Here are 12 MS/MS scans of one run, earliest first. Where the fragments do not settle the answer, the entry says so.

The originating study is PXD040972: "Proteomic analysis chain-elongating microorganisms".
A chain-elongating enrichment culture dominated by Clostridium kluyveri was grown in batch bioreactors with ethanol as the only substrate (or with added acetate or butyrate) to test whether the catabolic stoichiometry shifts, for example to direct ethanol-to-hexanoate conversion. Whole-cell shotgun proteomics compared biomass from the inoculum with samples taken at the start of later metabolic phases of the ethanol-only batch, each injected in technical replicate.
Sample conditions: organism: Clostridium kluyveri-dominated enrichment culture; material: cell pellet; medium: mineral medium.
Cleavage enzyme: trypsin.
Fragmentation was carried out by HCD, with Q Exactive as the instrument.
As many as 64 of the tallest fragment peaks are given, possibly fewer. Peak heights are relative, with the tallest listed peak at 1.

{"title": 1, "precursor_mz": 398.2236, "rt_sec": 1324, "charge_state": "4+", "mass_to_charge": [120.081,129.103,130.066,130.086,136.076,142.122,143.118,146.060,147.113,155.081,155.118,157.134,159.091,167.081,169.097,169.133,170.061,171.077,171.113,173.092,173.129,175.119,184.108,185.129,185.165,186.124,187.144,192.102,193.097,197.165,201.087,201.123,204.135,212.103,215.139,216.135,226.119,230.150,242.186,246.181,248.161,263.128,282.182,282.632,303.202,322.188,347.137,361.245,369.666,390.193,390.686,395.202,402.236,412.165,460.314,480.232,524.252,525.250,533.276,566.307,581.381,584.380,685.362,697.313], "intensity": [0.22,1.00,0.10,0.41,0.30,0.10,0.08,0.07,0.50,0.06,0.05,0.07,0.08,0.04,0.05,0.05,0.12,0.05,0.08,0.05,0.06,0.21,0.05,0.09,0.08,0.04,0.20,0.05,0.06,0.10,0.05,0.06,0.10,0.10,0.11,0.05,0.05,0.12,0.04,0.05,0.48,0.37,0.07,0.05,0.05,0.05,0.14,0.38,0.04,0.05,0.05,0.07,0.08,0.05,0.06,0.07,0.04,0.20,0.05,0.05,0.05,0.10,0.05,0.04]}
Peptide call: KISKEEAENTVITK
Confidence: 0.90
Calculated mass: 1588.8672 Da
Precursor error: -1.2 ppm
Bond coverage: 5 of 13
Fragment annotation:
- y1-H2O, 129.103
- y1-NH3, 130.086
- y1, 147.113
- y2-H2O, 230.150
- b2, 242.186
- y2, 248.161
- y3, 361.245
- y4, 460.314

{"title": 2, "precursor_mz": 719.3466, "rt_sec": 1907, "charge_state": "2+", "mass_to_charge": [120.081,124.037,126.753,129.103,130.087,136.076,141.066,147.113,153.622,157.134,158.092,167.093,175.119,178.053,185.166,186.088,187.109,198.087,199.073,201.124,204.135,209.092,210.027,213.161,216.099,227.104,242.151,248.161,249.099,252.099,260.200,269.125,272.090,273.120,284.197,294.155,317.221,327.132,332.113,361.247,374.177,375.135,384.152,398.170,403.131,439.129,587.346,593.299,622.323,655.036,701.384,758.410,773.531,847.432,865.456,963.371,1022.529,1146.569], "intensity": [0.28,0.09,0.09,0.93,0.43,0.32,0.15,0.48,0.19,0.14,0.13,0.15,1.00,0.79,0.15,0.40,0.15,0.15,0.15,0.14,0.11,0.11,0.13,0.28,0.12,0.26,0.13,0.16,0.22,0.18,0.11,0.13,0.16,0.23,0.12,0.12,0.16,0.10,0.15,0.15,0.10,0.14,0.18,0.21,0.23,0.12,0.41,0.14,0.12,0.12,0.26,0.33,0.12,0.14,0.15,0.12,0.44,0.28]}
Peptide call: ANTETYGNPEITK
Confidence: 0.99
Calculated mass: 1436.6783 Da
Precursor error: +0.2 ppm
Bond coverage: 8 of 12
Fragment annotation:
- y1-H2O, 129.103
- y1-NH3, 130.087
- immonium Y, 136.076
- y1, 147.113
- a2, 158.092
- b2, 186.088
- y2, 248.161
- b3-H2O, 269.125
- y3, 361.247
- b4-H2O, 398.170
- y5, 587.346
- y6, 701.384
- y7, 758.410
- y9, 1022.529

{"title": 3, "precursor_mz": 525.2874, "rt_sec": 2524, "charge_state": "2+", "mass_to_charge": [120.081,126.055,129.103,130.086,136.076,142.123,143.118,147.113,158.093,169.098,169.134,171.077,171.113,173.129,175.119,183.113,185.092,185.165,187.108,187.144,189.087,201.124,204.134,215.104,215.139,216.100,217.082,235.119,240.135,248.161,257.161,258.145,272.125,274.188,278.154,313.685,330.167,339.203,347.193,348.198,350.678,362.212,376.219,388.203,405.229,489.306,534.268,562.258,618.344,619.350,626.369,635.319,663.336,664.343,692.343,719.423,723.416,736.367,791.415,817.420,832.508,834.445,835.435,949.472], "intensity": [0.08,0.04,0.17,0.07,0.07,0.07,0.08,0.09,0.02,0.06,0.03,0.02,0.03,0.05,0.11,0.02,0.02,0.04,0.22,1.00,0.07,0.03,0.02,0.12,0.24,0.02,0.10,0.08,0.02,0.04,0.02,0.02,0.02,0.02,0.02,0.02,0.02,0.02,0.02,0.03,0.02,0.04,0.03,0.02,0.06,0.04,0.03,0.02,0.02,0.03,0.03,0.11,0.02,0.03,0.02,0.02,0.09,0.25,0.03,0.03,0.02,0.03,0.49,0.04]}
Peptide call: TIVTTEMVR
Confidence: 0.99
Calculated mass: 1048.5587 Da
Precursor error: +1.5 ppm
Bond coverage: 7 of 8
Fragment annotation:
- y1-NH3, 158.093
- internal VT-CO, 173.129
- y1, 175.119
- internal VT-H2O, 183.113
- a2, 187.144
- internal VT, 201.124
- b2, 215.139
- y2-NH3, 257.161
- y2, 274.188
- y3-NH3, 388.203
- y3, 405.229
- y4, 534.268
- y5, 635.319
- y6, 736.367
- y7-H2O, 817.420
- y7, 835.435

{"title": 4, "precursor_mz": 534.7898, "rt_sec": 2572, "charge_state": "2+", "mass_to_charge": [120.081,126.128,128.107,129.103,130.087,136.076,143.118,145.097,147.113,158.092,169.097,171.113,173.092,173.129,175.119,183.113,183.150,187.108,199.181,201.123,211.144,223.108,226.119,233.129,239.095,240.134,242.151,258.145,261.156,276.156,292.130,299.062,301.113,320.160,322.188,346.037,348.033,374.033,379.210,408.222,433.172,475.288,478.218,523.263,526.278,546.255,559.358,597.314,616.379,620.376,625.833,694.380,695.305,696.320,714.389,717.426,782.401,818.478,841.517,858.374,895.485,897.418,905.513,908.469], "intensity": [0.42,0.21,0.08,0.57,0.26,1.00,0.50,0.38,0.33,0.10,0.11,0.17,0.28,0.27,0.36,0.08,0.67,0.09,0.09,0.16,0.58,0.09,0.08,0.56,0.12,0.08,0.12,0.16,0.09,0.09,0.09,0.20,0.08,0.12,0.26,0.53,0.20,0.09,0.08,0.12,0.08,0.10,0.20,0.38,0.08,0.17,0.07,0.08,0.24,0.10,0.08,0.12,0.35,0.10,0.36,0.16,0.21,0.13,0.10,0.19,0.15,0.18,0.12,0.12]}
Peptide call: YSTTGASLIR
Confidence: 0.45
Alternative assignments: YSTTGASLLR 0.45
Fragment annotation (first sequence):
- immonium Y, 136.076
- y1-NH3, 158.092
- y1, 175.119
- a2, 223.108
- p-NH3²⁺, 526.278
- y5, 559.358
- y6, 616.379
- y7, 717.426
- y8, 818.478
- y9, 905.513

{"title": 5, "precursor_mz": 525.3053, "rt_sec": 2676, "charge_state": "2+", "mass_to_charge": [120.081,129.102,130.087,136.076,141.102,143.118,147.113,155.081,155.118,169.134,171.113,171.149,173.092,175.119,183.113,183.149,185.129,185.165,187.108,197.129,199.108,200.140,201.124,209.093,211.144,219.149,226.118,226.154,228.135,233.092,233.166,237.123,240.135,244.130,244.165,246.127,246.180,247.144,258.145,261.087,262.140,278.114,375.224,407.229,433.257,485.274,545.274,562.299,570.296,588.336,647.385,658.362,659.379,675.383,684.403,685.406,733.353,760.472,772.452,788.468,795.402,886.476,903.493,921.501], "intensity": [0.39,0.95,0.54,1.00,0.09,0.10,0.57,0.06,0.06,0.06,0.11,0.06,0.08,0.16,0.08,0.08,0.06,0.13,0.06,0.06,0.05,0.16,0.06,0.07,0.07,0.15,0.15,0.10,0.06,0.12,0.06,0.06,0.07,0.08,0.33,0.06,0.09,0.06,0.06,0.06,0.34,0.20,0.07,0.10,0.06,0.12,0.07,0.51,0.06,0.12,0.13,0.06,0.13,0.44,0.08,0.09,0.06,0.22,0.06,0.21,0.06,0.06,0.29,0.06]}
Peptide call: unassigned

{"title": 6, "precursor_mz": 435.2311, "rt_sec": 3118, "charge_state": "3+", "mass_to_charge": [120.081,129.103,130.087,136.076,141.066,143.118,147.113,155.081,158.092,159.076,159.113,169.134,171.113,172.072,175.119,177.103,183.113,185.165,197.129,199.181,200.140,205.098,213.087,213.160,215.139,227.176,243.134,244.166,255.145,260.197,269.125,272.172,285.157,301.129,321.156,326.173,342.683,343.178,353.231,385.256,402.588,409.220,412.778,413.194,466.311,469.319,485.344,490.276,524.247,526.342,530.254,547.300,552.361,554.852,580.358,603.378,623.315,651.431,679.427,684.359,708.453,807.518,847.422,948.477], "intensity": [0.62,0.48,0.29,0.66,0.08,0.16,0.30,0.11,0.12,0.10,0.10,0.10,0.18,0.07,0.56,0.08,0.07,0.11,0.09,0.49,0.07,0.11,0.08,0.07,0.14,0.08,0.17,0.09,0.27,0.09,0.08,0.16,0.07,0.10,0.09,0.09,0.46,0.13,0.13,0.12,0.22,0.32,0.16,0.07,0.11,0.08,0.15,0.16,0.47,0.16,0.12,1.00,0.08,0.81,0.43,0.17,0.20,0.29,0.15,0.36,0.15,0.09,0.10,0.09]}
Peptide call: unidentified

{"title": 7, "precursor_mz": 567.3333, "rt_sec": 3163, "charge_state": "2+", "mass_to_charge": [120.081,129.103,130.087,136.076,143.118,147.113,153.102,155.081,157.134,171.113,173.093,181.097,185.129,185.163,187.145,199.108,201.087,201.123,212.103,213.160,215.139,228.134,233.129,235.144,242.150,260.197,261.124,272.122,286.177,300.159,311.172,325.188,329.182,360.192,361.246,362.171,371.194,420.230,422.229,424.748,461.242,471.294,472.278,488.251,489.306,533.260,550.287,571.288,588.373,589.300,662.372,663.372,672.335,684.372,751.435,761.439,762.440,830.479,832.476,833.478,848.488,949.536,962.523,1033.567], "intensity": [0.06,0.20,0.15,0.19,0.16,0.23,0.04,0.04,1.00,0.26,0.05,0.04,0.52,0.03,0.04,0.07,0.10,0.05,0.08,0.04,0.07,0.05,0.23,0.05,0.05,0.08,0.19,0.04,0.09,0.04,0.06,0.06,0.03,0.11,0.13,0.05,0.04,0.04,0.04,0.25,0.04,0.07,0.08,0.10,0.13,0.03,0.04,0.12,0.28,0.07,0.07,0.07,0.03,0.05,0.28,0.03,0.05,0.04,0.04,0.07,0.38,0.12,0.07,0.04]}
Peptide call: no confident match

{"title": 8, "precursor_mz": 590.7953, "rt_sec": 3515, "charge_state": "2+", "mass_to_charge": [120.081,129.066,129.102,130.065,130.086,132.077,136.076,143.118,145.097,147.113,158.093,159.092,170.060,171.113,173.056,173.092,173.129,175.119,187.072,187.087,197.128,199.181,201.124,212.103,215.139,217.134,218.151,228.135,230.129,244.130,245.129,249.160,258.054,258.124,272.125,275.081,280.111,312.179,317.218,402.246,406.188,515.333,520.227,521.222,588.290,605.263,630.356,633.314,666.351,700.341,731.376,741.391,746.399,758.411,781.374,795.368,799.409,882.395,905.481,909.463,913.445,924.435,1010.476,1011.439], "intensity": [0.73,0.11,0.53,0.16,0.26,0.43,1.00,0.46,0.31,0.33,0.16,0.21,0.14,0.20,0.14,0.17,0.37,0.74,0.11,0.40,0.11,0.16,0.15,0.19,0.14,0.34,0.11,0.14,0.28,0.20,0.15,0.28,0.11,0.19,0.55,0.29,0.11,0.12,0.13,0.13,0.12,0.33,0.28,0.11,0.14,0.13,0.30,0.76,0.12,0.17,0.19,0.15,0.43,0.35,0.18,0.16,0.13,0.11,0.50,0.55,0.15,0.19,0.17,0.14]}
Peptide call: DGVYIINC[Carbamidomethyl]AR
Confidence: 0.95
Calculated mass: 1179.5706 Da
Precursor error: +4.6 ppm
Bond coverage: 7 of 9
Fragment annotation:
- immonium Y, 136.076
- y1-NH3, 158.093
- b2, 173.056
- y1, 175.119
- a3, 244.130
- b3, 272.125
- y3, 406.188
- y4, 520.227
- y5, 633.314
- y6, 746.399
- y7, 909.463

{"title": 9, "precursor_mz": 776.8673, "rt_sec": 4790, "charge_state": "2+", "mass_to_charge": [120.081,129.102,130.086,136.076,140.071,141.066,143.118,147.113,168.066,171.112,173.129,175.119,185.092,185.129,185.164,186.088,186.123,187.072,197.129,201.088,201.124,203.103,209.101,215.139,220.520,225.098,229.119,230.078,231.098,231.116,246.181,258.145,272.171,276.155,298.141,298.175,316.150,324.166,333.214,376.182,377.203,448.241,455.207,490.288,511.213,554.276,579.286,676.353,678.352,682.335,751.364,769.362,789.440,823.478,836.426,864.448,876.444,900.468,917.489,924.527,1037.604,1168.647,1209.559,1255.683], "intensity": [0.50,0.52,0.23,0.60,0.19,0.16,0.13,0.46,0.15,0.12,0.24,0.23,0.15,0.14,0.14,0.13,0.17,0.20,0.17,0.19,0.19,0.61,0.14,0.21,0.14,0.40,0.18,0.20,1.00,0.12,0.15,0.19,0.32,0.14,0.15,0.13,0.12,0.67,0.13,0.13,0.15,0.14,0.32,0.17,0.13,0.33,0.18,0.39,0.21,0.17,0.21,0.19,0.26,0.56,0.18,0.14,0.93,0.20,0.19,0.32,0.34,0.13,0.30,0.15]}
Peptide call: TEIDSMPTVMDSVK
Confidence: 0.99
Calculated mass: 1551.7160 Da
Precursor error: +2.6 ppm
Bond coverage: 9 of 13
Fragment annotation:
- y1-H2O, 129.102
- y1-NH3, 130.086
- y1, 147.113
- a2, 203.103
- b2, 231.098
- y2, 246.181
- internal IDS-H2O, 298.141
- internal PTV, 298.175
- internal IDS, 316.150
- y3, 333.214
- y4, 448.241
- y5, 579.286
- y6, 678.352
- y8, 876.444
- y11, 1209.559

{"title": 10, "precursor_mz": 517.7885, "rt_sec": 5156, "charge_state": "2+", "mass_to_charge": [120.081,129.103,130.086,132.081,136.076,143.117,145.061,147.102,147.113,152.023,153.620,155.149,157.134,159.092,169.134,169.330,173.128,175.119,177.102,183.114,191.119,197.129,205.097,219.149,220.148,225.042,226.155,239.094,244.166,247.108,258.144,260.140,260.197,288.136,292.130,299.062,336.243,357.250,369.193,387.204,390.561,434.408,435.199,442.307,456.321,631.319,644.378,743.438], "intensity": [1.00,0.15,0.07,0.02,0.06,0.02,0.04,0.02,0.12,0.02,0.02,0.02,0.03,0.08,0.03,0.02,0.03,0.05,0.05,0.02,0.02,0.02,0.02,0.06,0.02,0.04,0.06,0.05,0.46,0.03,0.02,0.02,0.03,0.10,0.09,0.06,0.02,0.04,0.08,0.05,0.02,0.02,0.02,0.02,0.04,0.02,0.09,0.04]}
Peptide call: SGFVTWIPK
Confidence: 0.85
Alternative assignments: another sequence or form 0.15
Calculated mass: 1033.5597 Da
Precursor error: +2.7 ppm
Bond coverage: 6 of 8
Fragment annotation:
- immonium F, 120.081
- y1-H2O, 129.103
- y1-NH3, 130.086
- b2, 145.061
- y1, 147.113
- immonium W, 159.092
- internal GF-CO, 177.102
- internal GF, 205.097
- y2-H2O, 226.155
- y2, 244.166
- internal TW-CO, 260.140
- internal TW, 288.136
- b3, 292.130
- y3, 357.250
- internal VTW-H2O, 369.193
- internal VTW, 387.204
- y5, 644.378
- y6, 743.438

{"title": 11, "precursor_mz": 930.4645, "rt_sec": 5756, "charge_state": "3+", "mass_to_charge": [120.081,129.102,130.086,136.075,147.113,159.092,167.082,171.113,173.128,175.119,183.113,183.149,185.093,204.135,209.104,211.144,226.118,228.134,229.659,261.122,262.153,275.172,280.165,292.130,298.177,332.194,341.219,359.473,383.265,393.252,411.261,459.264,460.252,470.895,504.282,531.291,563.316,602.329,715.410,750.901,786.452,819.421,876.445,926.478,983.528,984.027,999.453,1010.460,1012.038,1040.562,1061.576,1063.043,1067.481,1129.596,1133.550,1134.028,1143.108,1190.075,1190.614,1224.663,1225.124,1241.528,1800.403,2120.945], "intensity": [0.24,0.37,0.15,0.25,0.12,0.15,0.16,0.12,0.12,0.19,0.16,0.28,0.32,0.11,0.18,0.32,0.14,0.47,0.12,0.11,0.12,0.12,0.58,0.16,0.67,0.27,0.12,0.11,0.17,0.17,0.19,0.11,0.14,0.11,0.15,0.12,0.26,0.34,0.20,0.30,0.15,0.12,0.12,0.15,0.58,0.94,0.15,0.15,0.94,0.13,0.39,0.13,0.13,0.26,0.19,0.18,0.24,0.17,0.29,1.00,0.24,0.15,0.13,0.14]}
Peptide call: LPSILNGNNDFGDAHPNNLAIAAQGGAK
Confidence: 0.90
Calculated mass: 2788.3893 Da
Precursor error: -6.3 ppm
Bond coverage: 14 of 27
Fragment annotation:
- immonium F, 120.081
- y1-H2O, 129.102
- y1-NH3, 130.086
- y1, 147.113
- a2, 183.149
- b2, 211.144
- y3, 275.172
- b3-H2O, 280.165
- b3, 298.177
- y4, 332.194
- internal ILN, 341.219
- a4, 383.265
- b4-H2O, 393.252
- b4, 411.261
- y5, 460.252
- y6, 531.291
- y7, 602.329
- y8, 715.410
- y9, 786.452
- y18²⁺, 876.445
- y23²⁺, 1133.550
- y24²⁺, 1190.075
- y13, 1224.663

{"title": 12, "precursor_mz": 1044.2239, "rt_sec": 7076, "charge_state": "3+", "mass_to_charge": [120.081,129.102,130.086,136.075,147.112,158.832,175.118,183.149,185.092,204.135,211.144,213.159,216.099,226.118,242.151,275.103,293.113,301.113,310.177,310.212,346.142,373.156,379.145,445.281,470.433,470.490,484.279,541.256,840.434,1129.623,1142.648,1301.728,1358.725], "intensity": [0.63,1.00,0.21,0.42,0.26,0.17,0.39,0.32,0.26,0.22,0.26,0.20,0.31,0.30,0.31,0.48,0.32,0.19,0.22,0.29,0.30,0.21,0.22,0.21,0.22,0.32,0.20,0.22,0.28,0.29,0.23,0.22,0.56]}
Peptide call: no peptide assigned